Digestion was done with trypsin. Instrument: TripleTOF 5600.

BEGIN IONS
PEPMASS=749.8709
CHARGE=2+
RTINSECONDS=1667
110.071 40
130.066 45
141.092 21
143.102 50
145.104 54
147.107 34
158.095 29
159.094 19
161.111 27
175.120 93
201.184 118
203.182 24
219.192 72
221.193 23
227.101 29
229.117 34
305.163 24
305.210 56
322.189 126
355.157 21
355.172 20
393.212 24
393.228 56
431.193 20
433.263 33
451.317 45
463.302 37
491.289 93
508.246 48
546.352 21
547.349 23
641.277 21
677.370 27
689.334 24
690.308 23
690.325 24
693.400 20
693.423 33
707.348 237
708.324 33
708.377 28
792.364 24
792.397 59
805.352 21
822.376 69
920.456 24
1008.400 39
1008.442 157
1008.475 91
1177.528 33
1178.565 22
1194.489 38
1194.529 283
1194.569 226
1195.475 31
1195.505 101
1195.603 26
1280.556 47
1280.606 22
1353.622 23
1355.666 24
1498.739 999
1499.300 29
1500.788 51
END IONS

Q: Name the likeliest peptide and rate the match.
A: (itraq8)-WWDQQEFR [99%]

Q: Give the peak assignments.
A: 158.10 [y1-NH3], 159.09 [imm(W)], 175.12 [y1], 305.16 [y2-NH3], 305.21 [intact tag], 322.19 [y2], 463.30 [a1], 491.29 [b1], 677.37 [b2], 689.33 [y5-H2O], 690.33 [y5-NH3], 707.35 [y5], 792.40 [b3], 805.35 [y6-NH3], 822.38 [y6], 920.46 [b4], 1008.44 [y7], 1498.74 [precursor]